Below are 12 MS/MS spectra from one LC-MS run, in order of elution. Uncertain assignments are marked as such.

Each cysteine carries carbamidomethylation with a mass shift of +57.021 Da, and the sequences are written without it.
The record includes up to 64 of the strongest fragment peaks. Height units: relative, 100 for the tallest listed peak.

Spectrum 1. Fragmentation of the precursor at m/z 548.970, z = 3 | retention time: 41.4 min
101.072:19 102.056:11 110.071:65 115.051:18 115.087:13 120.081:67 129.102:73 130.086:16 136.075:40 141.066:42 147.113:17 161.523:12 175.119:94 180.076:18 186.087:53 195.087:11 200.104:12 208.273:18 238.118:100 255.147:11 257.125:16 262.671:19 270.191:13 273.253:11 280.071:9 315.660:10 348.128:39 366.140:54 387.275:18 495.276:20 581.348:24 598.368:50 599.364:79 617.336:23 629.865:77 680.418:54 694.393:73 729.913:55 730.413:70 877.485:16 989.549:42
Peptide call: GGAAELRPPDVGHVLR at M+1 (confidence 0.99)
Modifications: none; Formula: C71H118N24O21; Calculated mass: 1642.8903 Da; Bond coverage: 10 of 15
Assigned peaks:
101.072 19 n/a
102.056 11 E immonium
110.071 65 H immonium
115.051 18 b2
115.087 13 n/a
120.081 67 n/a
129.102 73 n/a
130.086 16 n/a
136.075 40 n/a
141.066 42 n/a
147.113 17 n/a
161.523 12 n/a
175.119 94 y1
180.076 18 n/a
186.087 53 b3
195.087 11 int(GH)
200.104 12 int(GAA)
208.273 18 n/a
238.118 100 n/a
255.147 11 n/a
257.125 16 b4
262.671 19 y4²⁺
270.191 13 y2-H2O
273.253 11 n/a
280.071 9 n/a
315.660 10 n/a
348.128 39 n/a
366.140 54 n/a
387.275 18 y3
495.276 20 y9²⁺
581.348 24 y5
598.368 50 n/a
599.364 79 n/a
617.336 23 n/a
629.865 77 y11²⁺
680.418 54 y6
694.393 73 y12²⁺
729.913 55 y13²⁺
730.413 70 y13²⁺+i
877.485 16 n/a
989.549 42 y9

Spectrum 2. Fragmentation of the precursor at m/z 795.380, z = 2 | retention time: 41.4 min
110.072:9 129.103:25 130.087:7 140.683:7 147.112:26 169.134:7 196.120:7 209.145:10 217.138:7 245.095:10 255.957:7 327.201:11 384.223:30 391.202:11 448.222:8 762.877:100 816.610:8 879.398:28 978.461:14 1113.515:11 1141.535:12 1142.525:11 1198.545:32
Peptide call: LMFDRSEVYGPM[Oxidation]K at M+1 (confidence 0.65) / LMFDRSEVYGP[Oxidation]MK at M+1 (confidence 0.25)
Too few site-determining ions to place the modification firmly.
Assigned peaks, assuming the first:
110.072 9 n/a
129.103 25 y1-H2O
130.087 7 y1-NH3
140.683 7 n/a
147.112 26 y1
169.134 7 n/a
196.120 7 n/a
209.145 10 n/a
217.138 7 a2
245.095 10 n/a
255.957 7 n/a
327.201 11 y3-CH4SO
384.223 30 y4-CH4SO
391.202 11 y3
448.222 8 y4
762.877 100 precursor-CH4SO²⁺
816.610 8 n/a
879.398 28 b7
978.461 14 b8
1113.515 11 n/a
1141.535 12 b9
1142.525 11 n/a
1198.545 32 b10

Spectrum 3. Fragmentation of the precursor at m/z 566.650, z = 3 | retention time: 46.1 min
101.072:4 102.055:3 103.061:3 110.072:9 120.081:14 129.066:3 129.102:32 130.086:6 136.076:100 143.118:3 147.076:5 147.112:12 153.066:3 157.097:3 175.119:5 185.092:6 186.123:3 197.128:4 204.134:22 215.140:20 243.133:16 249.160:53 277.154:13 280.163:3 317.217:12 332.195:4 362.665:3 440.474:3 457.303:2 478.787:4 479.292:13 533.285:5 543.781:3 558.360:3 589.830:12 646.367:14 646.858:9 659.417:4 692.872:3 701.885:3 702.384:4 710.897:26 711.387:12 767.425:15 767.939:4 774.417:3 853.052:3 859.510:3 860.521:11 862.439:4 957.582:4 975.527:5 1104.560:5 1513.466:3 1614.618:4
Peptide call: YLELLGYRKEDLGK at M+1 (confidence 0.99)
Modifications: none; Formula: C78H125N19O23; Calculated mass: 1695.9196 Da; Bond coverage: 8 of 13
Assigned peaks:
101.072 4 n/a
102.055 3 E immonium
103.061 3 n/a
110.072 9 n/a
120.081 14 n/a
129.066 3 n/a
129.102 32 y1-H2O
130.086 6 y1-NH3
136.076 100 Y immonium
143.118 3 n/a
147.076 5 n/a
147.112 12 y1
153.066 3 n/a
157.097 3 n/a
175.119 5 n/a
185.092 6 n/a
186.123 3 y2-H2O
197.128 4 n/a
204.134 22 y2
215.140 20 int(LE-CO)
243.133 16 int(LE)
249.160 53 a2
277.154 13 b2
280.163 3 n/a
317.217 12 y3
332.195 4 n/a
362.665 3 n/a
440.474 3 n/a
457.303 2 n/a
478.787 4 n/a
479.292 13 n/a
533.285 5 y9²⁺
543.781 3 n/a
558.360 3 n/a
589.830 12 y10²⁺
646.367 14 y11²⁺
646.858 9 n/a
659.417 4 n/a
692.872 3 n/a
701.885 3 y12-H2O²⁺
702.384 4 y12-NH3²⁺
710.897 26 y12²⁺
711.387 12 n/a
767.425 15 y13²⁺
767.939 4 n/a
774.417 3 n/a
853.052 3 n/a
859.510 3 n/a
860.521 11 n/a
862.439 4 n/a
957.582 4 n/a
975.527 5 n/a
1104.560 5 n/a
1513.466 3 n/a
1614.618 4 n/a

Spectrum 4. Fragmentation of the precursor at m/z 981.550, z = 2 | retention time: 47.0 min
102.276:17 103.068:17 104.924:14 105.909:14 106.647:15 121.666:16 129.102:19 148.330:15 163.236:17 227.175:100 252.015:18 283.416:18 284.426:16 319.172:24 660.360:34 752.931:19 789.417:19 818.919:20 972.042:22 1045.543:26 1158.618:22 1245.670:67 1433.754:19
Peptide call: LLVTTSTSLQKEIVESGR at M+1 (confidence 0.90)
Modifications: none; Formula: C84H149N23O30; Calculated mass: 1960.0841 Da; Bond coverage: 7 of 17
Assigned peaks:
102.276 17 n/a
103.068 17 n/a
104.924 14 n/a
105.909 14 n/a
106.647 15 n/a
121.666 16 n/a
129.102 19 n/a
148.330 15 n/a
163.236 17 n/a
227.175 100 b2
252.015 18 n/a
283.416 18 n/a
284.426 16 n/a
319.172 24 y3
660.360 34 y6
752.931 19 n/a
789.417 19 y7
818.919 20 n/a
972.042 22 precursor-H2O²⁺
1045.543 26 y9
1158.618 22 n/a
1245.670 67 y11
1433.754 19 y13

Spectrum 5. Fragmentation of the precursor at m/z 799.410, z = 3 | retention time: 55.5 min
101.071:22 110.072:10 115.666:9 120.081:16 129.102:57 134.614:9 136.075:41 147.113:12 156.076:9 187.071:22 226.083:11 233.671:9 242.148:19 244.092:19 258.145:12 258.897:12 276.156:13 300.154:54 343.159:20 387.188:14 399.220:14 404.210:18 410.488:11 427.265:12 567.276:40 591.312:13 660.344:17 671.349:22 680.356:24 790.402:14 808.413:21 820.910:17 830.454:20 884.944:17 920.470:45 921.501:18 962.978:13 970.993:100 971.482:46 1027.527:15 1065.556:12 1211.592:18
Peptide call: DALVKEFSVNENQLQLYQEK at M+1 (confidence 0.70) / DALVKEFSVN[Deamidated]ENQLQLYQEK (confidence 0.15) / DALVKEFSVNEN[Deamidated]QLQLYQEK (confidence 0.10)
A deamidated peptide is hard to tell from a heavier isotope of the unmodified one.
Assigned peaks, assuming the first:
101.071 22 Q immonium
110.072 10 n/a
115.666 9 n/a
120.081 16 F immonium
129.102 57 y1-H2O
134.614 9 n/a
136.075 41 Y immonium
147.113 12 y1
156.076 9 n/a
187.071 22 b2
226.083 11 n/a
233.671 9 n/a
242.148 19 n/a
244.092 19 n/a
258.145 12 y2-H2O
258.897 12 n/a
276.156 13 y2
300.154 54 b3
343.159 20 int(VNE)
387.188 14 y3-NH3
399.220 14 b4
404.210 18 y3
410.488 11 n/a
427.265 12 n/a
567.276 40 y4
591.312 13 n/a
660.344 17 n/a
671.349 22 n/a
680.356 24 y5
790.402 14 y6-H2O
808.413 21 y6
820.910 17 n/a
830.454 20 n/a
884.944 17 n/a
920.470 45 n/a
921.501 18 y7
962.978 13 n/a
970.993 100 n/a
971.482 46 n/a
1027.527 15 n/a
1065.556 12 n/a
1211.592 18 n/a

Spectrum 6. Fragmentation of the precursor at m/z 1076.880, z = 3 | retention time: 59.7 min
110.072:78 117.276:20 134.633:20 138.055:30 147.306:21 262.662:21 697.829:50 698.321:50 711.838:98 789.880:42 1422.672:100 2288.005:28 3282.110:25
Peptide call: IPAICDM[Oxidation]PTELHIALLPPSQNSNTLYSSK at M+2 (confidence 0.45) / IP[Oxidation]AICDMPTELHIALLPPSQNSNTLYSSK at M+2 (confidence 0.05) / IPAICDMP[Oxidation]TELHIALLPPSQNSNTLYSSK at M+2 (confidence 0.05)
Too few site-determining ions to place the modification firmly.
Assigned peaks, assuming the first:
110.072 78 H immonium
117.276 20 n/a
134.633 20 n/a
138.055 30 n/a
147.306 21 n/a
262.662 21 n/a
697.829 50 b12²⁺
698.321 50 n/a
711.838 98 y13²⁺
789.880 42 b14²⁺
1422.672 100 y13
2288.005 28 n/a
3282.110 25 n/a

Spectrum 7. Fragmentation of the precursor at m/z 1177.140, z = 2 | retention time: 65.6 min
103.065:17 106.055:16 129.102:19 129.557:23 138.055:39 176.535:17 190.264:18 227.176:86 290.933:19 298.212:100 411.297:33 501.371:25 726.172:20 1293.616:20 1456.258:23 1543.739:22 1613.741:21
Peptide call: LLAIVADLYEQEQYSDLKIK at M+1 (confidence 0.90)
Modifications: none; Formula: C108H174N24O34; Calculated mass: 2351.2624 Da; Bond coverage: 5 of 19
Assigned peaks:
103.065 17 n/a
106.055 16 n/a
129.102 19 y1-H2O
129.557 23 n/a
138.055 39 n/a
176.535 17 n/a
190.264 18 n/a
227.176 86 b2
290.933 19 n/a
298.212 100 b3
411.297 33 b4
501.371 25 y4
726.172 20 n/a
1293.616 20 n/a
1456.258 23 n/a
1543.739 22 y12
1613.741 21 n/a

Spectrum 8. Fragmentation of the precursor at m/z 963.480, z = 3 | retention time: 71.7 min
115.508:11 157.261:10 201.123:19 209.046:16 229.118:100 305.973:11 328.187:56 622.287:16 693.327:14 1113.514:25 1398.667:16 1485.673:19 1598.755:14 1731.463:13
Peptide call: DLVETLLHEMIHAYLFVTNN[Deamidated]DKDR at M+1 (confidence 0.25) / DLVETLLHEMIHAYLFVTN[Deamidated]NDKDR at M+1 (confidence 0.25) / DLVETLLHEMIHAYLFVTNNDKDR at M+2 (confidence 0.10)
A deamidated peptide is hard to tell from a heavier isotope of the unmodified one.
Assigned peaks, assuming the first:
115.508 11 n/a
157.261 10 n/a
201.123 19 a2
209.046 16 n/a
229.118 100 b2
305.973 11 n/a
328.187 56 b3
622.287 16 n/a
693.327 14 y11²⁺
1113.514 25 n/a
1398.667 16 n/a
1485.673 19 n/a
1598.755 14 n/a
1731.463 13 n/a

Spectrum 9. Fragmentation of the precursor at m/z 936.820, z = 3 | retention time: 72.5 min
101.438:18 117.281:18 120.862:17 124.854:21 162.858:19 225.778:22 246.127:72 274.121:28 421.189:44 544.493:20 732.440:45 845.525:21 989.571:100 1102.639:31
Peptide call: CLFYYKDEKEESILGSIPLLSFR at M+1 (confidence 0.60)
Assigned peaks:
101.438 18 n/a
117.281 18 n/a
120.862 17 n/a
124.854 21 n/a
162.858 19 n/a
225.778 22 n/a
246.127 72 a2
274.121 28 b2
421.189 44 b3
544.493 20 n/a
732.440 45 y6
845.525 21 y7
989.571 100 y9
1102.639 31 n/a

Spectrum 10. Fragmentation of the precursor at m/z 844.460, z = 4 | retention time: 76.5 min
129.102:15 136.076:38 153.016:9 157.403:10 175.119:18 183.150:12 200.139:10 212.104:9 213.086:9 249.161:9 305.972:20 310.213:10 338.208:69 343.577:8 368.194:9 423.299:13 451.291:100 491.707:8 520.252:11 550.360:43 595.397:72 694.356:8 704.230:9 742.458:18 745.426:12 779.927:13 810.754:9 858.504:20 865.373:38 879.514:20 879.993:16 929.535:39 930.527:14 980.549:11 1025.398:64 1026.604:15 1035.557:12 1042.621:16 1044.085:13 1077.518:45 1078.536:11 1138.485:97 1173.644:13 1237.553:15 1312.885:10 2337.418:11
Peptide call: LYKSENLDNPIQTVSLGQSLFFHFPPLLR at M+1 (confidence 0.90)
Modifications: none; Formula: C158H241N39O43; Calculated mass: 3372.7870 Da; Bond coverage: 12 of 28
Assigned peaks:
129.102 15 n/a
136.076 38 Y immonium
153.016 9 n/a
157.403 10 n/a
175.119 18 y1
183.150 12 n/a
200.139 10 n/a
212.104 9 n/a
213.086 9 n/a
249.161 9 a2
305.972 20 n/a
310.213 10 n/a
338.208 69 n/a
343.577 8 n/a
368.194 9 b6²⁺
423.299 13 n/a
451.291 100 n/a
491.707 8 n/a
520.252 11 n/a
550.360 43 n/a
595.397 72 y5
694.356 8 n/a
704.230 9 n/a
742.458 18 y6
745.426 12 n/a
779.927 13 y13²⁺
810.754 9 n/a
858.504 20 n/a
865.373 38 n/a
879.514 20 y7
879.993 16 y15²⁺
929.535 39 y16²⁺
930.527 14 n/a
980.549 11 n/a
1025.398 64 n/a
1026.604 15 y8
1035.557 12 y18-NH3²⁺
1042.621 16 n/a
1044.085 13 y18²⁺
1077.518 45 b9
1078.536 11 n/a
1138.485 97 n/a
1173.644 13 y9
1237.553 15 n/a
1312.885 10 n/a
2337.418 11 n/a

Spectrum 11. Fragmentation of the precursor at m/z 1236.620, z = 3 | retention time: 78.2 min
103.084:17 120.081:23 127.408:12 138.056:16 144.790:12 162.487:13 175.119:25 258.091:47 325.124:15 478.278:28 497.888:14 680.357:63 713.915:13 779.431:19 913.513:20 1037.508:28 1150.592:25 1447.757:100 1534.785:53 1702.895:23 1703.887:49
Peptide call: KALEAVATEVNSFLTN[Deamidated]GPCPASPLSLEEVAMGFVR at M+2 (confidence 0.70) / KALEAVATEVN[Deamidated]SFLTNGPCPASPLSLEEVAMGFVR at M+2 (confidence 0.10) / KALEAVATEVNSFLTNGPCPASPLSLEEVAMGFVR at M+3 (confidence 0.10)
A deamidated peptide is hard to tell from a heavier isotope of the unmodified one.
Assigned peaks, assuming the first:
103.084 17 n/a
120.081 23 F immonium
127.408 12 n/a
138.056 16 n/a
144.790 12 n/a
162.487 13 n/a
175.119 25 y1
258.091 47 int(PC)
325.124 15 n/a
478.278 28 y4
497.888 14 n/a
680.357 63 y6
713.915 13 n/a
779.431 19 y7
913.513 20 b9
1037.508 28 y9
1150.592 25 y10
1447.757 100 y13
1534.785 53 y14
1702.895 23 y16
1703.887 49 y16+i

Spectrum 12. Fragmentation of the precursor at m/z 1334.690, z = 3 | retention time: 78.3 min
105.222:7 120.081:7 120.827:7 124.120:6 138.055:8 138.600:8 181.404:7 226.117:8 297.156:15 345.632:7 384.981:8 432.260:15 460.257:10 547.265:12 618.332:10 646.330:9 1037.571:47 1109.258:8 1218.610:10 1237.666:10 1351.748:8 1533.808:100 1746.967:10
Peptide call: GVVGFWPAQSIQDDIHLYAEAAVPQAAEPIATFYGLR at M+1 (confidence 0.55)
Assigned peaks:
105.222 7 n/a
120.081 7 F immonium
120.827 7 n/a
124.120 6 n/a
138.055 8 n/a
138.600 8 n/a
181.404 7 n/a
226.117 8 int(PQ)
297.156 15 int(PAQ)
345.632 7 n/a
384.981 8 n/a
432.260 15 a5
460.257 10 b5
547.265 12 n/a
618.332 10 n/a
646.330 9 b6
1037.571 47 y9
1109.258 8 n/a
1218.610 10 n/a
1237.666 10 y11
1351.748 8 n/a
1533.808 100 y14
1746.967 10 n/a

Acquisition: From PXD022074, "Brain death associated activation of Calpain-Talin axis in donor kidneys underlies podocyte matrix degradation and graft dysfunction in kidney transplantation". The biological source of the sample is Homo sapiens. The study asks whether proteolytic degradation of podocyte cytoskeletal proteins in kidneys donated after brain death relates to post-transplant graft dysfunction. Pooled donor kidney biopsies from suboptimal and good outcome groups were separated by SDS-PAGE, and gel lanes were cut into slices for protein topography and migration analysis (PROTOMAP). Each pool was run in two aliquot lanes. Sample details: run type: fraction series; material: kidney cortex biopsy, pooled; fraction: gel slice 06. Proteolysis was carried out with trypsin. The instrument in this experiment was Q Exactive HF.